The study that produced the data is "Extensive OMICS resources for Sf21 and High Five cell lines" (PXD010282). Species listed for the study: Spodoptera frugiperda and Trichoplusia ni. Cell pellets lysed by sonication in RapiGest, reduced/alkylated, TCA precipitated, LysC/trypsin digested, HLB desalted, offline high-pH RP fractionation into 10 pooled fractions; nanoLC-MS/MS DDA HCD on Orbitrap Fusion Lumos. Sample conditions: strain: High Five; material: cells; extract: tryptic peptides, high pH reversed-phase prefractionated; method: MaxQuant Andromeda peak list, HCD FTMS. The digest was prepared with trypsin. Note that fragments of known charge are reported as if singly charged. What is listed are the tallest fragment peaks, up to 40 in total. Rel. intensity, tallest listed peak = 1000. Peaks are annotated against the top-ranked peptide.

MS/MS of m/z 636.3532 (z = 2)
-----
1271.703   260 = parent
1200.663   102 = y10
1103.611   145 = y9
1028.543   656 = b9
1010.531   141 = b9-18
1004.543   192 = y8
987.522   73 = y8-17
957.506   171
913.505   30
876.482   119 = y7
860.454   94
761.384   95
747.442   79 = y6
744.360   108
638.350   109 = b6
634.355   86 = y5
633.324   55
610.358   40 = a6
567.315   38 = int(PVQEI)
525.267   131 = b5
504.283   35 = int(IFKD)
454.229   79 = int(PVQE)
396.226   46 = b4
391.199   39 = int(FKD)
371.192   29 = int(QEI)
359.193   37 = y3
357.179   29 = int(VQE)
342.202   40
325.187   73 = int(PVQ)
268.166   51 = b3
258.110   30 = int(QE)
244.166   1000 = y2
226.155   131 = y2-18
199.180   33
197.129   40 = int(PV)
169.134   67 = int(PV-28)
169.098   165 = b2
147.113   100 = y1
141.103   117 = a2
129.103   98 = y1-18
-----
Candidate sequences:
1. APVQEIFKDPK [99%]
PTMs: none
Chemical formula: C59H94N14O17
Theoretical neutral mass: 1270.6921 Da
Error: -0.2 ppm
Bonds covered: 9 of 10
Neutral mass: 1270.692 Da
Order taken from the database: F7-K8